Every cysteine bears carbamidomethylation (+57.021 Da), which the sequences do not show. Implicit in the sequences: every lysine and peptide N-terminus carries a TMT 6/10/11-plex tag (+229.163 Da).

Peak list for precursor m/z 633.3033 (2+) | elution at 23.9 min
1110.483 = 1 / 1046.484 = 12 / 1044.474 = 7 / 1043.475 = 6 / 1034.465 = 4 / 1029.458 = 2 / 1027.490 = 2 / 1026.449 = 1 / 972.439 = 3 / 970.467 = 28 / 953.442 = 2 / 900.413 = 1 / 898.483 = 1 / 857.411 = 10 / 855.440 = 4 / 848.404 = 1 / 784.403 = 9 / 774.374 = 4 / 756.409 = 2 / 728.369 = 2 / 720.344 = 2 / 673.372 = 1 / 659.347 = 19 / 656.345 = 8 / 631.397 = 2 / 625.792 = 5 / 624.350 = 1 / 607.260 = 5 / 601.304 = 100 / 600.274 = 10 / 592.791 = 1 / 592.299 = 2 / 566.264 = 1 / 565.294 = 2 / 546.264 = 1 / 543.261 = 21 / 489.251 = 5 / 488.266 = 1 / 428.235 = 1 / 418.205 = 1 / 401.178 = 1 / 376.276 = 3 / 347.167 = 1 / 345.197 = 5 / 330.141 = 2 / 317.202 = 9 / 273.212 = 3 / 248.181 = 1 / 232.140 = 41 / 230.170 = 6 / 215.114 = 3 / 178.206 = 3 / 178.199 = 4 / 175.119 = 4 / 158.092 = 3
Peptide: DM(+15.99)DLQADGR (prob. 99%)
Elemental formula: C47[13C]4H85N14[15N]O20S; Share of listed intensity explained: 78%; Observed mass: 1264.592 Da; Order not shown by the fragments: none
What each peak is:
mz,ion
158.09,y1-NH3
175.12,y1
215.11,y2-NH3
230.17,whole tag
232.14,y2
317.20,a1
330.14,y3-NH3
345.20,b1
347.17,y3
401.18,y4-NH3
418.21,y4
428.24,b2-CH4SO
543.26,b3-CH4SO
546.26,y5
601.30,precursor-CH4SO^2
607.26,b3
656.35,b4-CH4SO
659.35,y6
720.34,b4
774.37,y7
784.40,b5-CH4SO
848.40,b5
855.44,b6-CH4SO
857.41,y8-CH4SO
970.47,b7-CH4SO
1027.49,b8-CH4SO
1034.47,b7

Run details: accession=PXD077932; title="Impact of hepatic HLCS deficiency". organism=Mus musculus. The sample: run type: fraction series; material: liver; genotype: Hlcs floxed; time: 24 h fasted; tmt mix: eGFP-injected control and iCre-injected Hlcs liver knockout; fraction: 22. Protein cleavage by trypsin. Measured on Orbitrap Fusion Lumos (HCD).